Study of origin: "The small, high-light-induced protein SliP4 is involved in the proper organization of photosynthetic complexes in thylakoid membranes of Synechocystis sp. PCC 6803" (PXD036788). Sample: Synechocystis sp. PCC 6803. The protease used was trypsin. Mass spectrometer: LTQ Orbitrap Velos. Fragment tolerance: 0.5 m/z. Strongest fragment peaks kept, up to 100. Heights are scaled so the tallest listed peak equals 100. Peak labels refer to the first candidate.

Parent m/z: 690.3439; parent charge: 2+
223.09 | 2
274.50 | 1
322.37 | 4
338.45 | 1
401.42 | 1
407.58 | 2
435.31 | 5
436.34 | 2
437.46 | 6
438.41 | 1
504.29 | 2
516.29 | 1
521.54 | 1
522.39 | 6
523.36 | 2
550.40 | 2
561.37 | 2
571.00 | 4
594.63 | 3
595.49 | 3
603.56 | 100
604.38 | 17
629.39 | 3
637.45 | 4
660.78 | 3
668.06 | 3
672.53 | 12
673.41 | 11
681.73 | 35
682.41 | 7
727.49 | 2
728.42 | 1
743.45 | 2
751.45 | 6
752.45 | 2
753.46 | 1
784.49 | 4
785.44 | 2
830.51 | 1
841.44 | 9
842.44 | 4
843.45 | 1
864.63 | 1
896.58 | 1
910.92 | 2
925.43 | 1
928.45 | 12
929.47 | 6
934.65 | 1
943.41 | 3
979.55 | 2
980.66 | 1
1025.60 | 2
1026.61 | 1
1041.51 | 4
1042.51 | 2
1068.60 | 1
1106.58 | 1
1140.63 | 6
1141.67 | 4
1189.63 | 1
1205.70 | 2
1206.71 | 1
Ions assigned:
y3 437.46
y5 637.45
y6 751.45
y8 979.55
y10++ 603.56
b6 629.39
b9 943.41
precursor-H2O++ 681.73
y3 isotope 438.41
y6 isotope 752.45
y8 isotope 980.66
Candidate peptides:
1. SSPEDINSLYVR, confident, 99%
PTMs: none
Formula: C59H94N16O22
Calculated monoisotopic mass: 1378.6729 Da
Precursor error: +0.3 ppm
Bond coverage: 5 of 11
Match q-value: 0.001
Residues the ladder does not order: P3-E4, D5-I6, S8-L9, Y10-R12